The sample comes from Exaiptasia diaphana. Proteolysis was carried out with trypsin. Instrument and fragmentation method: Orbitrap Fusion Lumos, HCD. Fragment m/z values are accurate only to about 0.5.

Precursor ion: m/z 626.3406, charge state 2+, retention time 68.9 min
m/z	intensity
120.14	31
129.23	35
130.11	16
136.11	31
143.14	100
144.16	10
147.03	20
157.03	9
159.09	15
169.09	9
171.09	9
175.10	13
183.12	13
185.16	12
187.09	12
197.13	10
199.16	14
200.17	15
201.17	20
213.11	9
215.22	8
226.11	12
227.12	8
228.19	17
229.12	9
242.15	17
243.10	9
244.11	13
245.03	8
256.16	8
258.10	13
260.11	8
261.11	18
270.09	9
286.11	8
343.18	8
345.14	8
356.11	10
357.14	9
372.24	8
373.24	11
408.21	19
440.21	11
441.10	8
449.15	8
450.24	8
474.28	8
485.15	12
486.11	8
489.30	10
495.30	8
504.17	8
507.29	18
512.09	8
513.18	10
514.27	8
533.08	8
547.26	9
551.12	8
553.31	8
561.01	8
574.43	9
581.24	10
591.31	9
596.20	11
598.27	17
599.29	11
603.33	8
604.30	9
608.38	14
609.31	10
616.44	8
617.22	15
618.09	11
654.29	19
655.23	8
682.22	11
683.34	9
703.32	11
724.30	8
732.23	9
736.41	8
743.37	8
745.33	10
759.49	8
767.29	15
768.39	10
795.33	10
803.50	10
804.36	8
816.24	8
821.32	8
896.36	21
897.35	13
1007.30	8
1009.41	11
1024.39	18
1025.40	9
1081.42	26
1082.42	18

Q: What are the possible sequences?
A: (+57.02)-LGQELFVFNK 0.85

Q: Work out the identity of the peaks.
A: 120.14: imm. F, 129.23: y1-18, 143.14: a1, 147.03: y1, 171.09: b1, 200.17: a2, 228.19: b2, 244.11: y2-17, 261.11: y2, 356.11: b3, 408.21: y3, 449.15: y7(2+), 485.15: b4, 489.30: y4-18, 507.29: y4, 581.24: b5-17, 598.27: b5, 617.22: p-18(2+), 654.29: y5, 655.23: y5+i, 745.33: b6, 767.29: y6, 896.36: y7, 897.35: y7+i, 1007.30: y8-17, 1024.39: y8, 1025.40: y8+i, 1081.42: y9, 1082.42: y9+i

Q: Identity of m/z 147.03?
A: m/z 147.03 is identified as y1, representing the last residue (K), charge 1+.

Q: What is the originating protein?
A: Lethal giant larvae (A0A913X5K3), residues 21 to 30; it is shared, with other genes numbering 1.